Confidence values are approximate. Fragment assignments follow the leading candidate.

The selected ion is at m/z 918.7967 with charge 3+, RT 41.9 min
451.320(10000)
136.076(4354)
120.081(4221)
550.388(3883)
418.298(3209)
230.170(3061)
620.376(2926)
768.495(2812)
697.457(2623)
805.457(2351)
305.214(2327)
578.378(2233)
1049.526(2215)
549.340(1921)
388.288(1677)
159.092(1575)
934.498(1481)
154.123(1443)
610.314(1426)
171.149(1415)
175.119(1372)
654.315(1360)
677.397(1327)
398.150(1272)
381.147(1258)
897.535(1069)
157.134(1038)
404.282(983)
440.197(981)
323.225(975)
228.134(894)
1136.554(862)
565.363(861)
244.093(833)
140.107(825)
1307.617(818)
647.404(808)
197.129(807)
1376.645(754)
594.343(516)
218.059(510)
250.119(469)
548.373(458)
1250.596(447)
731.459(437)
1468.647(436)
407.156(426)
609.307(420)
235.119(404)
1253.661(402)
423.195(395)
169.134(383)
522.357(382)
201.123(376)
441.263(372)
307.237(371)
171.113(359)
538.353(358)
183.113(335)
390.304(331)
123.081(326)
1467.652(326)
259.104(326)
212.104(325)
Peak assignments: 451.320 y1 +K[TMTpro], 550.388 y2 +V, 697.457 y3 +F, 768.495 y4 +A, 897.535 y5 +E, 418.298 b1 +[TMTpro]-L, 549.340 b2 +M, 620.376 b3 +A, 677.397 b4 +G, 805.457 b5 +Q, 934.498 b6 +E, 1049.526 b7 +D, 1136.554 b8 +S, 1250.596 b9 +N, 1307.617 b10 +G, 1467.652 b11 +C[Carbamidomethyl], 390.304 a1, 218.059 internal GC[Carbamidomethyl], 228.134 internal IN, 259.104 internal SNG, 407.156 internal NYE, 120.081 immonium F, 136.076 immonium Y, 305.214 whole tag, 1468.647 b11 M+1
First choice: [TMTpro]-LMAGQEDSNGC[Carbamidomethyl]INYEAFVK[TMTpro] (99%)
Theoretical neutral mass: 2753.3650 Da; Error: +1.2 ppm; Explained intensity: 60%; Bonds covered: 16 of 18; Source protein: Myosin light chain 3 (Myl3, P09542); Protein positions: 181-199; Organism: Mus musculus; Neutral mass: 2753.368 Da; Stretches of unproven order: I12-Y14

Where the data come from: In terms of species, the sample is from Mus musculus. Digestion of the proteins employed trypsin. Instrument: Q Exactive HF.